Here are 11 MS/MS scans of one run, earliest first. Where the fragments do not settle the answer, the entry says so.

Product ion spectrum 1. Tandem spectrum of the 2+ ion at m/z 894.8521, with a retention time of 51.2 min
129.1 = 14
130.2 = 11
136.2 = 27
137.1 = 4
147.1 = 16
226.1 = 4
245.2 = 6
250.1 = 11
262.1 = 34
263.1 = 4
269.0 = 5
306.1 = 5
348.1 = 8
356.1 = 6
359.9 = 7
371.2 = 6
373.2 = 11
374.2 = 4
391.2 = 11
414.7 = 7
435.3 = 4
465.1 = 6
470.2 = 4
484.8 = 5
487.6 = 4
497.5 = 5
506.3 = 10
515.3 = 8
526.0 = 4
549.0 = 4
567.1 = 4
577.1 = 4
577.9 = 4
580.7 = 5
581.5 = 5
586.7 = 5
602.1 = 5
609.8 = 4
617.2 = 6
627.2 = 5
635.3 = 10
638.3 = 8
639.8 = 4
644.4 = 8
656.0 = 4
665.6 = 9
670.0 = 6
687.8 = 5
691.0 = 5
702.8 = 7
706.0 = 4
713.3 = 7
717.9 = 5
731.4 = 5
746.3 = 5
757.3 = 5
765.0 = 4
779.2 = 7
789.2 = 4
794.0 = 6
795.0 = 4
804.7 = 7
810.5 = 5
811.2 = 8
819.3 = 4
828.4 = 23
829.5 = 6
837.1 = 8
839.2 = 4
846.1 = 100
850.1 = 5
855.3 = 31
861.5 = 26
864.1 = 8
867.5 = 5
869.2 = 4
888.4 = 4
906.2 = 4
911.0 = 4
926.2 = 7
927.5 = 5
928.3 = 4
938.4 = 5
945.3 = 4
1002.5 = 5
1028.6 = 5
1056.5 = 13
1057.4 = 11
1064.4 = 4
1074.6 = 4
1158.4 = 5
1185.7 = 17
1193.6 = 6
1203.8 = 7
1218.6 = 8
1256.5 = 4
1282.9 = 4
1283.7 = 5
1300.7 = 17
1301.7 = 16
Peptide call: RAASEES[Phospho]DVEEDEDK
Confidence: confident
Other candidates: none
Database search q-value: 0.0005
Neutral mass: 1787.690 Da
Fragment matches: [(129.1, "a1 or y1-18"), (147.1, "y1"), (245.2, "y2-17"), (262.1, "y2"), (373.2, "y3-18"), (391.2, "y3"), (506.3, "y4"), (515.3, "b5"), (627.2, "b6-17"), (635.3, "y5"), (644.4, "b6"), (713.3, "b7-98"), (811.2, "b7"), (828.4, "b8-98"), (829.5, "b8-98 13C"), (846.1, "precursor-98^2"), (926.2, "b8"), (927.5, "b9-98"), (1056.5, "b10-98"), (1185.7, "b11-98"), (1256.5, "y10-18"), (1283.7, "b11"), (1300.7, "b12-98"), (1301.7, "b12-98 13C")]

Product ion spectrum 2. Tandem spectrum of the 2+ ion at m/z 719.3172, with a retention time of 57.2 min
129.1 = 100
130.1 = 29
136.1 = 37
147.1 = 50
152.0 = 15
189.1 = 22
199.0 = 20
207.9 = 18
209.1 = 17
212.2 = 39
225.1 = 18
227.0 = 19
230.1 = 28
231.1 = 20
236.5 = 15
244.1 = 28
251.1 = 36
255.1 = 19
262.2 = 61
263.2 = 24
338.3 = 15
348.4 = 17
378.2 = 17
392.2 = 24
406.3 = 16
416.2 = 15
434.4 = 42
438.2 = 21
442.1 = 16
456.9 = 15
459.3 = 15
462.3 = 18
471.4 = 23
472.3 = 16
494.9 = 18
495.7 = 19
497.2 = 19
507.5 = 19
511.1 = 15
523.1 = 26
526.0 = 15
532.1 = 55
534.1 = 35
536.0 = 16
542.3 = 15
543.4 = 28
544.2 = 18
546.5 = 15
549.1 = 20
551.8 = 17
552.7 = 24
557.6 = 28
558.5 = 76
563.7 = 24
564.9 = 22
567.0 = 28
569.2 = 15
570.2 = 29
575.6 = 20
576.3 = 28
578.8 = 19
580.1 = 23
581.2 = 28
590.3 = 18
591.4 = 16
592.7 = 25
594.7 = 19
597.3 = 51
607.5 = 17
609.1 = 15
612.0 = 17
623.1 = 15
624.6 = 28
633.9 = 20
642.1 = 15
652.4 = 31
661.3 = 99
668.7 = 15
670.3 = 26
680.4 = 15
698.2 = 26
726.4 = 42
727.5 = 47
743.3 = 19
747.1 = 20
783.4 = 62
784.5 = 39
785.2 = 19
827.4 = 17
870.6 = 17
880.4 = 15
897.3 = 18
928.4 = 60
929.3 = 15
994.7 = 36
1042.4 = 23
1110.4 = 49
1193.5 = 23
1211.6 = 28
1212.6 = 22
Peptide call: KTS[Phospho]ITETYGDDK
Confidence: fairly confident
Other candidates: none
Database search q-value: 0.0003
Neutral mass: 1436.620 Da
Fragment matches: [(129.1, "y1-18"), (136.1, "imm. Y"), (147.1, "y1"), (212.2, "b2-18"), (230.1, "b2"), (244.1, "y2-18"), (262.2, "y2"), (416.2, "y4-18"), (434.4, "y4"), (597.3, "y5"), (670.3, "precursor-98^2"), (698.2, "y6"), (743.3, "b7-98"), (827.4, "y7"), (928.4, "y8"), (929.3, "y8 13C"), (1110.4, "y10-98"), (1193.5, "b11-98"), (1211.6, "y11-98"), (1212.6, "y11-98 13C")]

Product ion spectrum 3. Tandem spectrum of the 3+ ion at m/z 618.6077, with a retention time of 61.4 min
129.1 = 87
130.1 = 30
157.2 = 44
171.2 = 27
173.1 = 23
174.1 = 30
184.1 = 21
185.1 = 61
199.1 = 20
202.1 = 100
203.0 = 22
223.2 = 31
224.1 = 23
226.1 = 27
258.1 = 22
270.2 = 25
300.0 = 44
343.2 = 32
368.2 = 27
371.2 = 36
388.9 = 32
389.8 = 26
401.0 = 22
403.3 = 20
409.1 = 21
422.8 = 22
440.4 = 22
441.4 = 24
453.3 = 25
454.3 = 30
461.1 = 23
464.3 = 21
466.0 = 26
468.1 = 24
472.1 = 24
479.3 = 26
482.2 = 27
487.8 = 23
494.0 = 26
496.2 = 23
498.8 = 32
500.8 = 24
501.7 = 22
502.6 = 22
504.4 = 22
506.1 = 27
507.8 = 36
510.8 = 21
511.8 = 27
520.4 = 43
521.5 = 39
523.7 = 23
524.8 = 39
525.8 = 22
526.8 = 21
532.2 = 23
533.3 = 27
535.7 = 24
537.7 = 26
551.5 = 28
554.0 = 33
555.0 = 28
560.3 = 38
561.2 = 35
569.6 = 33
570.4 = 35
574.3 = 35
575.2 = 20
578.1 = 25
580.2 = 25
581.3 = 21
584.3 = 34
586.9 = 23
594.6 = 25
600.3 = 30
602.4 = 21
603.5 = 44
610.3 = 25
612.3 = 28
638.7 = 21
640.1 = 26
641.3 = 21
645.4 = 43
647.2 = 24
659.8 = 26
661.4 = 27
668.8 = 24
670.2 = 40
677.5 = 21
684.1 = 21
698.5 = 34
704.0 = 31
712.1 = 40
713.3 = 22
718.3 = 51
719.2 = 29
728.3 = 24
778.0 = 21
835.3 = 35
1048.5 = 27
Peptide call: NST[Phospho]PSDASSTKNTDHIV
Confidence: tentative
Other candidates: NSTPS[Phospho]DASSTKNTDHIV (doubtful); NSTPSDASS[Phospho]TKNTDHIV (doubtful); NSTPSDAS[Phospho]STKNTDHIV (doubtful)
The site of the modification is ambiguous.
Neutral mass: 1852.801 Da
Fragment matches (best match): [(174.1, "a2"), (184.1, "b2-18"), (202.1, "b2"), (368.2, "y3"), (464.3, "y8^2 or b9^2"), (466.0, "b10-98^2"), (507.8, "y9^2"), (551.5, "y10^2"), (584.3, "y5"), (586.9, "y11^2 or b12-98^2"), (698.5, "y6")]

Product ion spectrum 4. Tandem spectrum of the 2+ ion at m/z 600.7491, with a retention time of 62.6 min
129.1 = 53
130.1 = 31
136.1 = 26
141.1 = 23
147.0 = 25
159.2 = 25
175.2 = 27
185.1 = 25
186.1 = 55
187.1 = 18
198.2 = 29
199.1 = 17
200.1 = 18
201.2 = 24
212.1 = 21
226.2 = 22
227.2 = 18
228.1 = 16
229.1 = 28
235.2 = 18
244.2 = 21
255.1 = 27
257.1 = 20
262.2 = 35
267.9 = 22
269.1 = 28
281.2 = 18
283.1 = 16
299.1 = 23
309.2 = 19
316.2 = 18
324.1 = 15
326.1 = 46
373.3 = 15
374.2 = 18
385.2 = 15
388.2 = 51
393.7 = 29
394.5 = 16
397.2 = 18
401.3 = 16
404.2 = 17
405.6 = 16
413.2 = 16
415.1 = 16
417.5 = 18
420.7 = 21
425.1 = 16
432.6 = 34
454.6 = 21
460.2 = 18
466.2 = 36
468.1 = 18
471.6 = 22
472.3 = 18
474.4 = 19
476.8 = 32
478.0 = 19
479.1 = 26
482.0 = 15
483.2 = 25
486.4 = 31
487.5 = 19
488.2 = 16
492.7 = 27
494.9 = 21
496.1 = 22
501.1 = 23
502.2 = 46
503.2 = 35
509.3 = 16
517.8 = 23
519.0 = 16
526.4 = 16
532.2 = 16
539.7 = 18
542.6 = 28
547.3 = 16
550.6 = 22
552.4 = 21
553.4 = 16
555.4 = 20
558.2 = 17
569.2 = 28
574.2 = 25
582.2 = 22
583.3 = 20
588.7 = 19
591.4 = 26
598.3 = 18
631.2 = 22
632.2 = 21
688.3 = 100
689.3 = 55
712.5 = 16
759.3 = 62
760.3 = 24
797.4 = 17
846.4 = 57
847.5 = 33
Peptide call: AGGASAGGWGS[Phospho]SR
Confidence: tentative
Other candidates: AGGASAGGWGSS[Phospho]R (tentative)
The site of the modification is ambiguous.
Neutral mass: 1199.484 Da
Fragment matches (best match): [(129.1, "b2"), (159.2, "imm. W"), (175.2, "y1"), (186.1, "b3"), (244.2, "y2-18"), (257.1, "b4"), (262.2, "y2"), (326.1, "b5-18"), (388.2, "y4-98"), (472.3, "b7"), (486.4, "y4"), (574.2, "y5-98"), (688.3, "y7-98"), (689.3, "y7-98 13C"), (846.4, "y9-98"), (847.5, "y9-98 13C")]

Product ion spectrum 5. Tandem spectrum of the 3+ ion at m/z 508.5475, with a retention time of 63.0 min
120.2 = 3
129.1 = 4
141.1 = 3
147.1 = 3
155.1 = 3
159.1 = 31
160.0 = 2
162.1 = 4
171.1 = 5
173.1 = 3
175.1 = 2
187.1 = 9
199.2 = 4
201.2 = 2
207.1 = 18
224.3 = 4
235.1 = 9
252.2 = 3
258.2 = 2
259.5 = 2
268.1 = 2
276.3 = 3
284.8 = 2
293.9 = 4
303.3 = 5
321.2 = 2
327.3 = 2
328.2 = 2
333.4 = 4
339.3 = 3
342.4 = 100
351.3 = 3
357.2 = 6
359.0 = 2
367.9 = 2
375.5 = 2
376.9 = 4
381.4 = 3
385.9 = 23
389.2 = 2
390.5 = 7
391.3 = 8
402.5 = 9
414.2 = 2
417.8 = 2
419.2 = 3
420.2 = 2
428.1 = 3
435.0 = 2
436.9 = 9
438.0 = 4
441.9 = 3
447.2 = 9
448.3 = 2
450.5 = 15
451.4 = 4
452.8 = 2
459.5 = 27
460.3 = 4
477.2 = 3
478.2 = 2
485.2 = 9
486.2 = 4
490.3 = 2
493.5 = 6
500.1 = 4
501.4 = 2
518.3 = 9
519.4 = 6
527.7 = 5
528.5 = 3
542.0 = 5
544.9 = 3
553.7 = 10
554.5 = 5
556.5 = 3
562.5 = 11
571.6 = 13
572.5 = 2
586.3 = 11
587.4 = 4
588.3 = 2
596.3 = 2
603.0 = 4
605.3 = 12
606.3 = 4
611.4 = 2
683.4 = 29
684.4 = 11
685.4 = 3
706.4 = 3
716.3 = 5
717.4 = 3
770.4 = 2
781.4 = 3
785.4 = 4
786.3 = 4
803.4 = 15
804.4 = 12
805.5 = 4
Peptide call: DAS[Phospho]SLS[Phospho]PTSAGSRK
Confidence: tentative
Other candidates: DASS[Phospho]LS[Phospho]PTSAGSRK (tentative)
The site of the modification is ambiguous.
Neutral mass: 1522.621 Da
Fragment matches (best match): [(147.1, "y1"), (159.1, "a2"), (187.1, "b2"), (402.5, "y8^2"), (436.9, "y9-98^2"), (447.2, "y4"), (448.3, "y4 13C"), (518.3, "y5"), (562.5, "b12-98^2"), (605.3, "y6"), (606.3, "y6 13C"), (706.4, "y7"), (803.4, "y8")]

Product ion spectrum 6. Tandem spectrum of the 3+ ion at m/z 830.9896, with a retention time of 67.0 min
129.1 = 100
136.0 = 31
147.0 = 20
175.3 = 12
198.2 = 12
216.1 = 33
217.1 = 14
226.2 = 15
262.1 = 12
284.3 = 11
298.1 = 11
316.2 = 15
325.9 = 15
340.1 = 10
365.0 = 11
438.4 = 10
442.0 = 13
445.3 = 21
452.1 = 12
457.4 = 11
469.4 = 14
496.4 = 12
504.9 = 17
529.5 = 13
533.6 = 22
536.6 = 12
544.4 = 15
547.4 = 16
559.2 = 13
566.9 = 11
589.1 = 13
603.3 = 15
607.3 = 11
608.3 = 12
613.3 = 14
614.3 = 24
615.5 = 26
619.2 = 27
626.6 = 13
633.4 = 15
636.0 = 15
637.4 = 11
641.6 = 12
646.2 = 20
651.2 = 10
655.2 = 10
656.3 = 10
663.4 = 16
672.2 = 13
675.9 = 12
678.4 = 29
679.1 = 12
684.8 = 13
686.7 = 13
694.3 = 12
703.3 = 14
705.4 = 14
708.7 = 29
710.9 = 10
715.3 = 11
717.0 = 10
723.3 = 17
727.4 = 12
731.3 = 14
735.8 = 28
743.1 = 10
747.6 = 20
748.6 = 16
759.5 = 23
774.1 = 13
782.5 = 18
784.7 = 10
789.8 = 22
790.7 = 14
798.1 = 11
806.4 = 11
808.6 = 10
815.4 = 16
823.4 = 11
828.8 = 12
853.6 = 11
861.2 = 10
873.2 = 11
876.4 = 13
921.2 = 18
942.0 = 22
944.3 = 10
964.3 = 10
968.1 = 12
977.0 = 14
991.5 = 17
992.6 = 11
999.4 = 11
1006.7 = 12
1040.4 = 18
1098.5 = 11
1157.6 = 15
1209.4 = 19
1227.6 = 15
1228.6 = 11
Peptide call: SKVEDAEYES[Phospho]S[Phospho]DDEDEKLDK
Confidence: leaning
Other candidates: SKVEDAEY[Phospho]ESS[Phospho]DDEDEKLDK (doubtful); SKVEDAEY[Phospho]ES[Phospho]SDDEDEKLDK (doubtful)
The site of the modification is ambiguous.
Neutral mass: 2489.947 Da
Fragment matches (best match): [(129.1, "y1-18"), (136.0, "imm. Y"), (147.0, "y1"), (216.1, "b2"), (262.1, "y2"), (559.2, "b5"), (637.4, "y10^2"), (747.6, "y6"), (876.4, "y7"), (991.5, "y8"), (992.6, "y8 13C")]

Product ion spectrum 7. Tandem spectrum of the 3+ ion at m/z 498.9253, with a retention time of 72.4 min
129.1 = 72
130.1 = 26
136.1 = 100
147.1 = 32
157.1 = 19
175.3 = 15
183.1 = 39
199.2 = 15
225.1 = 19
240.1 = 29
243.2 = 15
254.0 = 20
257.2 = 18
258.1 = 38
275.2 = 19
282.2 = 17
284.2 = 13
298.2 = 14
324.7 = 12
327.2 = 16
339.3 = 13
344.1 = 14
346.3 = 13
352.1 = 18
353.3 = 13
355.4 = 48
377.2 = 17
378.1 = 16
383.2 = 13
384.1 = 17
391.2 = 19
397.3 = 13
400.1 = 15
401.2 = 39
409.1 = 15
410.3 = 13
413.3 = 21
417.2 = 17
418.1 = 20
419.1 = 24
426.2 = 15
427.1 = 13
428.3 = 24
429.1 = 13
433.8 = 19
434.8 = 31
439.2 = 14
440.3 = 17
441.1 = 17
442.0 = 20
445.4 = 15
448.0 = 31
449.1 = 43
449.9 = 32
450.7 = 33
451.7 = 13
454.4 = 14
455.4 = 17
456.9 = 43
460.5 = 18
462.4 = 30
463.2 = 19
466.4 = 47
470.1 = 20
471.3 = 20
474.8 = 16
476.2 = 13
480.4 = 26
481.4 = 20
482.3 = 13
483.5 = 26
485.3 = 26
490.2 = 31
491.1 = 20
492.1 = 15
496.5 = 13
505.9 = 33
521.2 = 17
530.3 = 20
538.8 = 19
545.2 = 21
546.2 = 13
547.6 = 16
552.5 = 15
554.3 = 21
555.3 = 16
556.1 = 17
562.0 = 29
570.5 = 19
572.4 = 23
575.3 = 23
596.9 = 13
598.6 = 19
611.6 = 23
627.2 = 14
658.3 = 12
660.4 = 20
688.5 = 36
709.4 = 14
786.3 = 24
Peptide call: RT[Phospho]STFLHSPIQK
Confidence: fairly confident
Other candidates: none
Neutral mass: 1493.754 Da
Fragment matches: [(129.1, "a1 or y1-18"), (147.1, "y1"), (240.1, "b2-98"), (275.2, "y2"), (327.2, "b3-98"), (355.4, "y6^2"), (456.9, "b8-98^2"), (462.4, "b7^2"), (466.4, "precursor-98^3"), (485.3, "y4 or y8^2"), (505.9, "b8^2"), (554.3, "b9^2 or y5-18"), (572.4, "y5"), (575.3, "b5-98"), (709.4, "y6"), (786.3, "b6")]

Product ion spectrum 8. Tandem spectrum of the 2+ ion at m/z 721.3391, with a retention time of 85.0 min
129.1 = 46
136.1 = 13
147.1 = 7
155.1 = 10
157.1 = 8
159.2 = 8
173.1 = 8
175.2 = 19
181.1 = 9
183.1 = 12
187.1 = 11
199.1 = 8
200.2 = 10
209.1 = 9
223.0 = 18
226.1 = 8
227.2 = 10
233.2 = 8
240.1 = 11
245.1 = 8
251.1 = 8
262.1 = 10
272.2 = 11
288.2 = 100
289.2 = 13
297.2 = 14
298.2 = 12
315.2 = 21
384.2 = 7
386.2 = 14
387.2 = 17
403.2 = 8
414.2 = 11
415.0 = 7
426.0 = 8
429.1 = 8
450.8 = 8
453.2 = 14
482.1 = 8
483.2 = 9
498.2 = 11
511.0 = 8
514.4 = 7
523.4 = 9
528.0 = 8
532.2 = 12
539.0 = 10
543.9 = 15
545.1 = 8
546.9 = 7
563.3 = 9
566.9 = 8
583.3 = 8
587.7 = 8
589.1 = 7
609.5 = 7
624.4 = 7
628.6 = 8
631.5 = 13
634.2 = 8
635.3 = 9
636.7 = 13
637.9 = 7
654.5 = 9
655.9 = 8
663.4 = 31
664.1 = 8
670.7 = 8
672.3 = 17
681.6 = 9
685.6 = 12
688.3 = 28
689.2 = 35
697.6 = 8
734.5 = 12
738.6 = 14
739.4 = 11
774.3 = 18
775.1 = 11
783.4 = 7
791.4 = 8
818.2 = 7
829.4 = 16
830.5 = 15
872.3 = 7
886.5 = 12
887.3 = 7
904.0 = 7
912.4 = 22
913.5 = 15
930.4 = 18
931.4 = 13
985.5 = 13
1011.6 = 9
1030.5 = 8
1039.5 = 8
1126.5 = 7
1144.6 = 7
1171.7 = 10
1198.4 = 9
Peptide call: KADVTS[Phospho]LDEDLR
Confidence: fairly confident
Other candidates: none
Neutral mass: 1440.664 Da
Fragment matches: [(157.1, "y1-18"), (175.2, "y1"), (183.1, "b2-17"), (200.2, "b2"), (288.2, "y2"), (297.2, "b3-18"), (315.2, "b3"), (386.2, "a4 or y3-17"), (403.2, "y3"), (414.2, "b4"), (498.2, "b5-17"), (514.4, "y4-18"), (532.2, "y4"), (697.6, "b7-98"), (829.4, "y7-98"), (930.4, "y8-98"), (931.4, "y8-98 13C"), (1039.5, "b9"), (1126.5, "a10"), (1144.6, "y10-98")]

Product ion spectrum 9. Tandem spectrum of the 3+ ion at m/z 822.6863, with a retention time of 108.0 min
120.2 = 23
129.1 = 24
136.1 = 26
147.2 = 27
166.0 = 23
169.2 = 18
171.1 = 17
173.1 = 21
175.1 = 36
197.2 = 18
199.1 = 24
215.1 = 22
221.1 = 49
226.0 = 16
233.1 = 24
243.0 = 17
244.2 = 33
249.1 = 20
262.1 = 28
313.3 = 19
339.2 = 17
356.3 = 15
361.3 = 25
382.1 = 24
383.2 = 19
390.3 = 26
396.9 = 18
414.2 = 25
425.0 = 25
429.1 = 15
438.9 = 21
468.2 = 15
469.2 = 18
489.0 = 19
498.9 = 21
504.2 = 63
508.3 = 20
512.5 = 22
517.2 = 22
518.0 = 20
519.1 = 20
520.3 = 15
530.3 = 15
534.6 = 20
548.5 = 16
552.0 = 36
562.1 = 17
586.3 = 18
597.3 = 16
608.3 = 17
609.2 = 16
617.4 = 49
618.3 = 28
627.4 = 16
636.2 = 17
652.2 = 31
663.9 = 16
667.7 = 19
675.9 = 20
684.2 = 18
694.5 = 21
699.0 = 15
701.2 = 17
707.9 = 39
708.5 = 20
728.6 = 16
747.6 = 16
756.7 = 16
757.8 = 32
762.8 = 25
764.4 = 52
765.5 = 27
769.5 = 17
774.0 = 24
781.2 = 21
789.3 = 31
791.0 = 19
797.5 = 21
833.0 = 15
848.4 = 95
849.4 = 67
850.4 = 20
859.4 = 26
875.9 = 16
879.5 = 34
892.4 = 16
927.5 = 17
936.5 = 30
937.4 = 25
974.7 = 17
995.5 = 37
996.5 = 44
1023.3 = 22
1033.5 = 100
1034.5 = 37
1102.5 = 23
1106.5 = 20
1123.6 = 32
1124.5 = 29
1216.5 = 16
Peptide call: SSFSGASSNEPTNS[Phospho]PGDFLNQSR
Confidence: fairly confident
Other candidates: none
Neutral mass: 2465.037 Da
Fragment matches: [(120.2, "imm. F"), (147.2, "a2"), (175.1, "y1 or b2"), (244.2, "y2-18"), (262.1, "y2"), (390.3, "y3"), (504.2, "y4"), (552.0, "y10-98^2"), (617.4, "y5"), (707.9, "y13-98^2 or y12^2"), (764.4, "y6"), (765.5, "y6 13C"), (879.5, "y7"), (936.5, "y8"), (1033.5, "y9"), (1034.5, "y9 13C")]

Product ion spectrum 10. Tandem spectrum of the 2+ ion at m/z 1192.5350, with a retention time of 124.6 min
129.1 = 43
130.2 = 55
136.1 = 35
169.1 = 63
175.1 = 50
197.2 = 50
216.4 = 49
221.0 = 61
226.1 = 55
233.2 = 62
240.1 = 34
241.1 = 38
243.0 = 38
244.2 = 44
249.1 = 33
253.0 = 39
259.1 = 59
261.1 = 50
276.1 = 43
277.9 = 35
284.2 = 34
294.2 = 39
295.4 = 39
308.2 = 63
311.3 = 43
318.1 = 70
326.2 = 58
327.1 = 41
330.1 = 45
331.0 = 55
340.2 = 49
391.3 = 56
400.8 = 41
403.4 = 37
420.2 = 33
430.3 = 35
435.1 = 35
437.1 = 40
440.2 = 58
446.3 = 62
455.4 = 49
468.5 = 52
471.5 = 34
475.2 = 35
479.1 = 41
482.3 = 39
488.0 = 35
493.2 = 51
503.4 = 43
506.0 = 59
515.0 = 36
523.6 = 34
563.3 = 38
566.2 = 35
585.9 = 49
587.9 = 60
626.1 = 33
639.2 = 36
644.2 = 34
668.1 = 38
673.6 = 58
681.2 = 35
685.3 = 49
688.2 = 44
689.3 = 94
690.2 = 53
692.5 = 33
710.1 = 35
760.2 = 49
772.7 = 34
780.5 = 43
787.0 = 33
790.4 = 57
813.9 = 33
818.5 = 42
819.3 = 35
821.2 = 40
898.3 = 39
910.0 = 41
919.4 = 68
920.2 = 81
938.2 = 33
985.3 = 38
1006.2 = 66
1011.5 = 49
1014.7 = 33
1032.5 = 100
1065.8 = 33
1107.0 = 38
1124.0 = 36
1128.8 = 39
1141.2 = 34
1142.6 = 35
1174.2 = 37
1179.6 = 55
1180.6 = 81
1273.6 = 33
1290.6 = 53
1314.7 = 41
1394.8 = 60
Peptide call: GYSENPVENSQFLTEY[Phospho]VATR
Confidence: confident
Other candidates: none
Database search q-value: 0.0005
Neutral mass: 2383.055 Da
Fragment matches: [(136.1, "imm. Y"), (175.1, "y1"), (221.0, "b2"), (276.1, "y2"), (308.2, "b3"), (446.3, "y4"), (689.3, "y5"), (690.2, "y5 13C"), (818.5, "y6"), (919.4, "y7"), (1032.5, "y8"), (1179.6, "y9"), (1394.8, "y11")]

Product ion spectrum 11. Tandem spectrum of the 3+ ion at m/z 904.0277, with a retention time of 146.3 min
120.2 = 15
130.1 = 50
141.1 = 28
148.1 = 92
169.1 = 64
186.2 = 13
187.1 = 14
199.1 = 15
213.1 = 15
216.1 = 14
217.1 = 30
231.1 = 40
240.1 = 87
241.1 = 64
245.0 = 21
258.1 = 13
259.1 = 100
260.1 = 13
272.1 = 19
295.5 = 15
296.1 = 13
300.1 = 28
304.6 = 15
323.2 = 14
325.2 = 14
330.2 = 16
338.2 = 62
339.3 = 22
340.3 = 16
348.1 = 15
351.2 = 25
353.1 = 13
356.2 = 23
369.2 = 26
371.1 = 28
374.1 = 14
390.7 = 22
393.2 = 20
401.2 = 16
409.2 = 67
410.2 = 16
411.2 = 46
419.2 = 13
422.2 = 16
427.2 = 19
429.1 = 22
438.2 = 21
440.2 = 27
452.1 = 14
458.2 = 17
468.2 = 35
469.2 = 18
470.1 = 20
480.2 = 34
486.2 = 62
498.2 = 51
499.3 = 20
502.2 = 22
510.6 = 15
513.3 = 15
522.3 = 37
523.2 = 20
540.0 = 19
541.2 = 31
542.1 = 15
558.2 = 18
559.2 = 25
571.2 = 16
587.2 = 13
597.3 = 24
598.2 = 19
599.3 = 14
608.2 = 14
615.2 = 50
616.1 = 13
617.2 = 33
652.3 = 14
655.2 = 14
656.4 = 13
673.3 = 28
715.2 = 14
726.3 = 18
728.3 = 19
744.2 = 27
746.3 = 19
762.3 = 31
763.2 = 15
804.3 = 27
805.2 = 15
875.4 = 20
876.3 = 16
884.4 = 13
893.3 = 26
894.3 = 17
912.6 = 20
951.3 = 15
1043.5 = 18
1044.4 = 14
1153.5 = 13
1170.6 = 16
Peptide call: EEPAAPTSTATNMFSALMGES[Phospho]DDEE
Confidence: tentative
Other candidates: EEPAAPTSTATNMFS[Phospho]ALMGESDDEE (doubtful)
The site of the modification is ambiguous.
Neutral mass: 2709.061 Da
Fragment matches (best match): [(120.2, "imm. F"), (148.1, "y1"), (231.1, "a2"), (259.1, "b2"), (338.2, "b3-18"), (356.2, "b3"), (374.1, "y3-18"), (409.2, "b4-18"), (410.2, "b4-18 13C"), (427.2, "b4"), (480.2, "b5-18"), (498.2, "b5"), (499.3, "b5 13C"), (762.3, "y7-98"), (763.2, "y7-98 13C"), (884.4, "b9"), (893.3, "y8-98"), (894.3, "y8-98 13C"), (1170.6, "b12")]

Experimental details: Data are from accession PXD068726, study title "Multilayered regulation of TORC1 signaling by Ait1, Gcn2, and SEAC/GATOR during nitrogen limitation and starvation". Organism(s): Saccharomyces cerevisiae. Proteins were proteolysed with trypsin. MS instrument: Orbitrap Fusion Lumos. Fragment tolerance: 0.5 m/z.